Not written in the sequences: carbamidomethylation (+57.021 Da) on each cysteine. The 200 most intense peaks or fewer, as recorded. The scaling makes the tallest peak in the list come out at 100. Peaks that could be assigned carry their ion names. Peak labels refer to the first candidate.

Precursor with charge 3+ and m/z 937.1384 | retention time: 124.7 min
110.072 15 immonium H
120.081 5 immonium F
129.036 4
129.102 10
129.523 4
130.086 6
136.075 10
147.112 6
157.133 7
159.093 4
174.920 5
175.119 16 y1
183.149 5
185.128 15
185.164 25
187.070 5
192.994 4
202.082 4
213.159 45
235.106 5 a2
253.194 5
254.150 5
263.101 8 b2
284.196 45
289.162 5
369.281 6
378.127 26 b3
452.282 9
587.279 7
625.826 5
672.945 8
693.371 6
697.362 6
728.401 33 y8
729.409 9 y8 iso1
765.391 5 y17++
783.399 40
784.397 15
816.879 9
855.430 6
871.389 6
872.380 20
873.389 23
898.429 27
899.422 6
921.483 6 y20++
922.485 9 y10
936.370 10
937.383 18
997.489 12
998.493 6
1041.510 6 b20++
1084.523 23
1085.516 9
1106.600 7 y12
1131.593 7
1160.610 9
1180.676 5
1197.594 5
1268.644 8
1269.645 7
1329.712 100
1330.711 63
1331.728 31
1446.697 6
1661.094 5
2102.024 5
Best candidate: DFDLPHDKVNVHGGATALGHPIGASGAR
Reliability: 90%
Modified residues: none | Explained intensity: 17% | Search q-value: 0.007 | Organism: Bordetella bronchiseptica | Order not fixed by the main ion series: D1-F2, L4-K8, V9-V11, H12-T16, A17-L18, G19-H20, P21-A27

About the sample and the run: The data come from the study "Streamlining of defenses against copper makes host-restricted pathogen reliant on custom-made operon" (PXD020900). organism=Bordetella bronchiseptica. The study examines how Bordetella species cope with copper excess. Bacteria grown in Stainer-Scholte medium with or without 2 mM CuSO4 were analysed by shotgun proteomics of soluble and insoluble fractions to find copper-induced proteins. The peptides result from digestion with trypsin. Tandem mass spectra were obtained on Q Exactive.